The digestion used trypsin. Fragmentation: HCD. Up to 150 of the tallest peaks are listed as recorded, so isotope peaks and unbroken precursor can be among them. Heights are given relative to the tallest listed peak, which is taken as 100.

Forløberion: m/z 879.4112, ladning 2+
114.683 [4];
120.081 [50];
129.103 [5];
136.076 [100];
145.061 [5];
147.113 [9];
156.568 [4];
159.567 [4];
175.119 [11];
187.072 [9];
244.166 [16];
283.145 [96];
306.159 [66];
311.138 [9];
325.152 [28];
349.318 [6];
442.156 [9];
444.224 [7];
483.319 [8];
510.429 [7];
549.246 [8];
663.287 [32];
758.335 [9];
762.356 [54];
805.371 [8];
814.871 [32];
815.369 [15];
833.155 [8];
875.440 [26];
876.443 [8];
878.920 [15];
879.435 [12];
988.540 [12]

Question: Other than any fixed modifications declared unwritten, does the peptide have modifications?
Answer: No reportable modification.

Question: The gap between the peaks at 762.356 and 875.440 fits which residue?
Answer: The residue matching the gap of 113.084 is leucine or isoleucine (L/I), residue mass 113.084.

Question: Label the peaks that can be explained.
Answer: 175.119 (y1) | 306.159 (y2) | 549.246 (y4) | 663.287 (y5) | 762.356 (y6) | 875.440 (y7) | 311.138 (b2) | 283.145 (a2) | 145.061 (int. SG) | 187.072 (int. GE) | 120.081 (F immonium) | 136.076 (Y immonium) | 876.443 (y7 isotope)

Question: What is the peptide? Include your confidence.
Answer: YFSGEGELIVNQDMR
Assignment confidence: 99%
Runners-up: nothing close

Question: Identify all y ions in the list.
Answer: y1, y2, y4, y5, y6 and y7.

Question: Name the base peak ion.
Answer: The ion at m/z 136.076 is Y immonium, corresponding to the immonium ion of tyrosine.